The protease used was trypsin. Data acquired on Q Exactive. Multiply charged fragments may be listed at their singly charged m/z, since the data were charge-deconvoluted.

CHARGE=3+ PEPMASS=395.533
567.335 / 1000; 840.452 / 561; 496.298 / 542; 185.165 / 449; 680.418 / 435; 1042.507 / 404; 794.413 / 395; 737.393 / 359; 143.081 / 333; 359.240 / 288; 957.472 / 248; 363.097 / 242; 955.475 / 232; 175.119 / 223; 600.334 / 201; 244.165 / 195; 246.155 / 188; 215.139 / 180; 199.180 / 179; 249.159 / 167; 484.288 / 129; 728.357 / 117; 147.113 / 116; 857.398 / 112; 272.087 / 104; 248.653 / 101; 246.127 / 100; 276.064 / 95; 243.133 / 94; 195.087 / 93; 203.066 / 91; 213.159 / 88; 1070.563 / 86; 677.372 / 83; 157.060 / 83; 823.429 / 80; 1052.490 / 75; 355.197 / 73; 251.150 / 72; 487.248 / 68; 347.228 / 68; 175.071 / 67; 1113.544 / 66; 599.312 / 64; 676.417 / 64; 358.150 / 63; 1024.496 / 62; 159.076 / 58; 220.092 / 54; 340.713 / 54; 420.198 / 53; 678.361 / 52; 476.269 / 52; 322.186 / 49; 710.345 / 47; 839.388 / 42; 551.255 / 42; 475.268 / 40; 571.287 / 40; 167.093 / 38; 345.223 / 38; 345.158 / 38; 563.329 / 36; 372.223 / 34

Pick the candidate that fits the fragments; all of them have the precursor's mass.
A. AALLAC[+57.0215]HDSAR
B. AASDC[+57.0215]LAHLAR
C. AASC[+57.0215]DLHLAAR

Candidate B: AASDC[+57.0215]LAHLAR.

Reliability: very high
Annotated peaks: y5 at 567.34; y7 at 840.45; y4 at 496.30; y6 at 680.42; y9 at 1042.51; b2 at 143.08; y3 at 359.24; int. SDC[+57.0215] at 363.10; y8 at 955.48; y1 at 175.12; y2 at 246.16; y4 2+ at 248.65; int. DC[+57.0215] at 276.06; int. SD at 203.07; y7-NH3 at 823.43; int. HL at 251.15; int. SD-CO at 175.07; y10 at 1113.54; y9-H2O at 1024.50; int. AS at 159.08; y6 2+ at 340.71; int. LAH at 322.19; int. C[+57.0215]LA at 345.16